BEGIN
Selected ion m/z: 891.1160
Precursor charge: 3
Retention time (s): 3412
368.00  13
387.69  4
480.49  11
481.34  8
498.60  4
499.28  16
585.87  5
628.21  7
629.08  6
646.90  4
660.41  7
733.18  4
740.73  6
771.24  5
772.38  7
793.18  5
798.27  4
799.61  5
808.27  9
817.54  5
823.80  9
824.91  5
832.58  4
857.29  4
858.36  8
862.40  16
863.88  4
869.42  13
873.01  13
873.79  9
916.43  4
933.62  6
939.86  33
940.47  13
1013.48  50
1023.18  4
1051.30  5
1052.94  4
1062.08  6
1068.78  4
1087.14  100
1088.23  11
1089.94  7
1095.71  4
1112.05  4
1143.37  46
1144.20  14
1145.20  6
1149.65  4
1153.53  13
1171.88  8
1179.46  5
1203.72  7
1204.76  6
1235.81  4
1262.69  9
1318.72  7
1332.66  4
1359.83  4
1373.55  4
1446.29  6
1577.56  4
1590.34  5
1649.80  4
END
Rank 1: EANAIFFVMGQFLTNEQAREDIK (confidence 90%)
Modifications: none
Elemental formula: C119H183N31O37S
Theoretical neutral mass: 2670.3112 Da
Precursor error: +5.6 ppm
Explained intensity: 45%
Backbone bonds with an ion: 6 of 22
Identified fragments:
- y5, 660.41
- y10, 1203.72
- y16²⁺, 939.86
- y17²⁺, 1013.48
- y18²⁺, 1087.14
- y19²⁺, 1143.37
- b5, 499.28
- y22-H2O²⁺, 1262.69
- b4-H2O, 368.00
- y10 isotope, 1204.76

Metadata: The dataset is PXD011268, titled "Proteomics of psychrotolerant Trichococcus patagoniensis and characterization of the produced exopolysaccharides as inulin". The sample originates from Trichococcus patagoniensis. Sample conditions: strain: DSM 18806T; material: cells; treatment: growth at 0 °C; extract: French press lysate, in-gel tryptic digest; fraction: gel slice b. Proteolysis was carried out with trypsin. The instrument in this experiment was LTQ Orbitrap; ions were fragmented by CID. Fragments were measured at unit resolution, so match them within 0.5 m/z.